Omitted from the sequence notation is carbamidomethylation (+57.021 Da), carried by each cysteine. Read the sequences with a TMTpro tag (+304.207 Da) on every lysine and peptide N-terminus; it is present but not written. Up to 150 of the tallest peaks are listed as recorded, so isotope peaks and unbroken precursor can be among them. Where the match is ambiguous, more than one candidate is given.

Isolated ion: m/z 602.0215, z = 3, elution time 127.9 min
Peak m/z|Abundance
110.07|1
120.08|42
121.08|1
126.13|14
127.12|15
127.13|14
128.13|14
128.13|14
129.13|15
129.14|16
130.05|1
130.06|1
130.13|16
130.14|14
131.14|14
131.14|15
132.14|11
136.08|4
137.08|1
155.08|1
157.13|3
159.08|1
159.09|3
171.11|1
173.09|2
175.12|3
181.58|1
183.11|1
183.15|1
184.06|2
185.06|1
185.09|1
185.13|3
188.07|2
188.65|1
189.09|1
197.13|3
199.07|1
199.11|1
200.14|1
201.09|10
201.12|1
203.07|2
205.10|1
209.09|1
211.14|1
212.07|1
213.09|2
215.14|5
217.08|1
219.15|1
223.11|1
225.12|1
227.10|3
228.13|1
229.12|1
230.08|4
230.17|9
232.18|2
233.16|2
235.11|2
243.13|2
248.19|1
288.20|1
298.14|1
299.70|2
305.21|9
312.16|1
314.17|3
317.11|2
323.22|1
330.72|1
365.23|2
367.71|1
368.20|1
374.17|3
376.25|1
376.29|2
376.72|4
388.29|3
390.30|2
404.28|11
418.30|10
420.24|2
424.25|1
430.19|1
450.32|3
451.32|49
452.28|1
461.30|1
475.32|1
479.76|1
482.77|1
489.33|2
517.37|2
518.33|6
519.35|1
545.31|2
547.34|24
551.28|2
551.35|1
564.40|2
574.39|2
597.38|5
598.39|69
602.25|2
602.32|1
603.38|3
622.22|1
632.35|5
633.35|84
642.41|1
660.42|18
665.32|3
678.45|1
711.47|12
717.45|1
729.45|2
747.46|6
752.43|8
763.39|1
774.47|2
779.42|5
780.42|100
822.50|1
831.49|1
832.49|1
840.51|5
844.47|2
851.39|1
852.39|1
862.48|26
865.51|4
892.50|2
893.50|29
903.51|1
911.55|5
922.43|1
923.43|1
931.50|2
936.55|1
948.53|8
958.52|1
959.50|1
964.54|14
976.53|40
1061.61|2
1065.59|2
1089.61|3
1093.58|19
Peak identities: y1 (451.32); y2 (598.39); y2^2 (299.70); y3 (711.47); y4 (840.51); y5 (911.55); b1 (404.28); b2 (518.33); b3 (633.35); b4 (780.42); b5 (893.50); b6 (964.54); b7 (1093.58); y4-H2O (822.50); b4-NH3 (763.39); a1 (376.29); a4 (752.43); a5 (865.51); a6 (936.55); a7 (1065.59); int(LA-CO) (157.13); int(AE-CO) (173.09); int(LA) (185.13); int(AE) (201.09); int(EI-CO) (215.14); int(EI-H2O) (225.12); int(ND) (230.08); int(EI) (243.13); int(LAE) (314.17); F immonium (120.08); tag ion (305.21); reporter ion (126.13); reporter ion (127.12); reporter ion (127.13); reporter ion (128.13); reporter ion (128.13); reporter ion (129.13); reporter ion (129.14); reporter ion (130.13); reporter ion (130.14); reporter ion (131.14); reporter ion (131.14); reporter ion (132.14); F immonium isotope (121.08)
Match: VNDFLAEIFK
Probability correct: 99%
Modified residues: only the fixed ones; Monoisotopic mass: 1803.0428 Da; Precursor error: -0.1 ppm; Backbone bonds with an ion: 9 of 9; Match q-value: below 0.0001; Protein match: Cytoskeleton-associated protein 5 (Ckap5, A2AGT5); Position in protein: 1829-1838; Organism: Mus musculus; Precursor neutral mass: 1803.043 Da; Stretches of unproven order: none

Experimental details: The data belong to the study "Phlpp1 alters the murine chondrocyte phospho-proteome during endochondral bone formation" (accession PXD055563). The specimen is from Mus musculus. Experimental condition: material: chondrocytes; extract: total protein (unenriched); fraction: 06. Proteins were cut into peptides with trypsin. The spectra were recorded on Orbitrap Fusion Lumos.